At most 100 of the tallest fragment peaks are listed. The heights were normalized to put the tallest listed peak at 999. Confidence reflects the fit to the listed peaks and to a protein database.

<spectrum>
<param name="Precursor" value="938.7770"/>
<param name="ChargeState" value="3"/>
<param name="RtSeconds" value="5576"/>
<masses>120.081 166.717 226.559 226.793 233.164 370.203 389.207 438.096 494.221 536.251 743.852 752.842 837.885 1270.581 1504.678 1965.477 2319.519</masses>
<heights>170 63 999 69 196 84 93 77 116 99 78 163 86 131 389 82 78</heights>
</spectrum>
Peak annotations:
y4: 494.221
y11: 1270.581
y13: 1504.678
y13++: 752.842
y15++: 837.885
b4: 536.251
a2: 233.164
imm. F: 120.081
Match: FLQM(+15.99)FGDTALGIPHSDFENALSEMK
Estimated confidence: low
Precursor neutral mass: 2813.309 Da

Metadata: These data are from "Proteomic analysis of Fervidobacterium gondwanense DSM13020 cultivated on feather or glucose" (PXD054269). Derived from Fervidobacterium gondwanense DSM 13020. Conditions of this sample: strain: DSM 13020; genome: CP126501. The enzyme used for digestion was trypsin. What were the spectra measured on? Orbitrap Exploris 480.